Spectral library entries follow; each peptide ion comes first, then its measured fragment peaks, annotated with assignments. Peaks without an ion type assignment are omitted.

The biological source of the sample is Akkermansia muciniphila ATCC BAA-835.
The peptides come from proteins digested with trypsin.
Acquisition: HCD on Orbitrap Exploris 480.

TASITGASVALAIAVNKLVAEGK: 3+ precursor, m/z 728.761
129.102: 51 <y_1-H2O>
143.118: 6 <internal VA-CO>
145.097: 91 <a_2>
147.113: 6 <y_1>
159.077: 6 <internal AS>
171.112: 7 <internal VA>
173.092: 81 <b_2>
173.128: 47 <internal SI-CO>
201.123: 21 <internal SI>
204.134: 22 <y_2>
215.139: 11 <internal IT>
242.114: 56 <b_3-H2O>
260.124: 50 <b_3>
284.160: 8 <internal SIT-H2O>
302.172: 11 <internal SIT>
315.166: 6 <y_3-H2O>
333.178: 9 <y_3>
345.213: 11 <a_4>
355.194: 25 <b_4-H2O>
373.207: 7 <b_4>
386.206: 6 <y_4-H2O>
404.214: 27 <y_4>
456.241: 11 <b_5-H2O>
474.258: 6 <b_5>
503.285: 13 <y_5>
606.864: 5 <y_12(2+)>
616.362: 7 <y_6>
698.926: 18 <y_14(2+)>
744.453: 9 <y_7>
748.472: 7 <y_15(2+)>
791.984: 21 <y_16(2+)>
827.496: 13 <y_17(2+)>
828.001: 14 <y_17(2+) isotope>
841.466: 6 <y_8-NH3>
856.012: 54 <y_18(2+)>
856.509: 68 <y_18(2+) isotope>
858.505: 20 <y_8>
897.529: 7 <y_19-H2O(2+)>
906.535: 100 <y_19(2+)>
957.575: 25 <y_9>
963.079: 17 <y_20(2+)>
1006.592: 33 <y_21(2+)>
1028.611: 58 <y_10>
1141.694: 45 <y_11>
1212.729: 56 <y_12>
1325.811: 26 <y_13>
1396.856: 27 <y_14>
Assignment confidence: 99%

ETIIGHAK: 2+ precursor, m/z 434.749
102.055: 6 <a_1>
110.071: 11 <Imm-H>
129.103: 8 <y_1-H2O>
130.086: 4 <y_1-NH3>
147.112: 7 <y_1>
187.144: 7 <internal TI-CO>
195.089: 13 <internal GH>
199.181: 5 <internal II-CO>
203.102: 14 <a_2>
209.103: 5 <internal HA>
213.087: 19 <b_2-H2O>
215.139: 2 <internal TI>
218.150: 16 <y_2>
227.175: 2 <internal II>
231.097: 13 <b_2>
263.161: 5 <y_5(2+)>
266.125: 14 <internal GHA>
319.703: 7 <y_6(2+)>
337.200: 2 <y_3-H2O>
344.180: 3 <b_3>
355.208: 14 <y_3>
370.224: 2 <y_7(2+)>
379.210: 11 <internal IGHA>
394.219: 3 <y_4-H2O>
412.229: 100 <y_4>
421.255: 4 <internal IIGH>
425.743: 13 <precursor-H2O(2+)>
525.314: 88 <y_5>
633.337: 2 <b_6-H2O>
638.397: 42 <y_6>
704.375: 2 <b_7-H2O>
739.446: 6 <y_7>
Assignment confidence: 99%

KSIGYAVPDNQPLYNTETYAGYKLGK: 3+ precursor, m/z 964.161
101.071: 6 <Imm-Q>
129.102: 27 <y_1-H2O>
136.075: 13 <Imm-Y>
147.112: 5 <y_1>
183.149: 11 <internal PL-CO>
204.134: 11 <y_2>
211.144: 10 <internal PL>
213.087: 4 <internal PD>
216.098: 3 <internal NT>
292.129: 6 <internal GYA>
317.218: 12 <y_3>
327.130: 13 <internal PDN>
329.220: 3 <b_3>
374.208: 5 <internal PLY>
386.240: 4 <b_4>
391.198: 5 <internal LYN>
445.314: 10 <y_4>
455.188: 34 <internal PDNQ>
488.249: 5 <internal PLYN>
492.243: 3 <internal LYNT>
523.272: 4 <b_10(2+)>
549.304: 11 <b_5>
552.241: 3 <internal PDNQP>
578.789: 4 <b_11-NH3(2+)>
587.298: 19 <b_11(2+)>
592.342: 3 <a_6>
608.381: 4 <y_5>
620.340: 16 <b_6>
635.824: 8 <b_12(2+)>
665.393: 14 <y_6>
672.841: 5 <y_12(2+)>
673.340: 5 <y_12(2+) isotope>
683.862: 3 <b_13-NH3(2+)>
691.416: 10 <a_7>
701.406: 8 <b_7-H2O>
719.409: 100 <b_7>
736.437: 17 <y_7>
754.380: 6 <y_13(2+)>
754.877: 7 <y_13(2+) isotope>
850.938: 8 <y_15-NH3(2+)>
859.445: 20 <y_15(2+)>
859.945: 31 <y_15(2+) isotope>
899.498: 14 <y_8>
931.490: 9 <b_9>
958.490: 6 <precursor-NH3(3+)>
1000.544: 20 <y_9>
1045.527: 11 <b_10>
1069.522: 3 <b_19-NH3(2+)>
1078.033: 9 <b_19(2+)>
1078.526: 13 <b_19(2+) isotope>
1129.587: 15 <y_10>
1155.570: 3 <b_11-H2O>
1156.573: 8 <b_11-NH3>
1173.590: 38 <b_11>
1230.634: 15 <y_11>
1326.662: 4 <y_12-H2O>
1327.663: 7 <y_12-NH3>
1344.681: 28 <y_12>
1383.717: 8 <b_13>
1490.719: 3 <y_13-NH3>
1507.745: 16 <y_13>
1508.741: 16 <y_13 isotope>
1717.898: 9 <y_15>
Assignment confidence: 99%

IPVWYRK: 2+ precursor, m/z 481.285
129.102: 7 <y_1-H2O>
136.075: 5 <Imm-Y>
147.113: 2 <y_1>
159.092: 2 <Imm-W>
169.133: 27 <internal PV-CO>
183.149: 8 <a_2>
197.128: 16 <internal PV>
211.144: 10 <b_2>
303.214: 1 <y_2>
326.683: 2 <y_4(2+)>
376.216: 5 <y_5(2+)>
383.210: 2 <internal PVW>
424.742: 100 <y_6(2+)>
449.252: 1 <y_3-NH3>
466.277: 10 <y_3>
472.276: 2 <precursor-H2O(2+)>
506.247: 1 <internal WYR>
605.318: 1 <internal VWYR>
634.343: 1 <y_4-H2O>
635.331: 3 <y_4-NH3>
652.356: 68 <y_4>
702.376: 2 <internal PVWYR>
734.399: 1 <y_5-NH3>
751.425: 41 <y_5>
831.448: 1 <y_6-NH3>
848.478: 36 <y_6>
Assignment confidence: 99%

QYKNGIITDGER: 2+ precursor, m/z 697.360
101.071: 3 <a_1>
136.075: 6 <Imm-Y>
175.119: 9 <y_1>
264.134: 13 <a_2>
274.119: 11 <b_2-H2O>
285.156: 2 <internal NGI>
292.129: 6 <b_2>
292.166: 3 <internal YK>
361.183: 29 <y_3>
402.213: 6 <y_7(2+)>
403.200: 3 <b_3-NH3>
420.227: 2 <b_3>
476.206: 5 <y_4>
516.258: 3 <b_4-H2O>
517.240: 7 <b_4-NH3>
534.268: 2 <b_4>
543.284: 4 <y_10-NH3(2+)>
551.795: 19 <y_10(2+)>
574.264: 4 <b_5-NH3>
577.257: 18 <y_5>
591.289: 1 <b_5>
633.326: 5 <y_11(2+)>
686.363: 3 <b_6-H2O>
687.351: 3 <b_6-NH3>
688.350: 100 <precursor-H2O(2+)>
690.341: 35 <y_6>
800.427: 2 <b_7-NH3>
803.427: 7 <y_7>
860.447: 35 <y_8>
957.463: 5 <y_9-NH3>
974.490: 53 <y_9>
1015.518: 4 <b_9-H2O>
1016.507: 3 <b_9-NH3>
1085.558: 2 <y_10-NH3>
1102.585: 24 <y_10>
1265.637: 1 <y_11>
Assignment confidence: 99%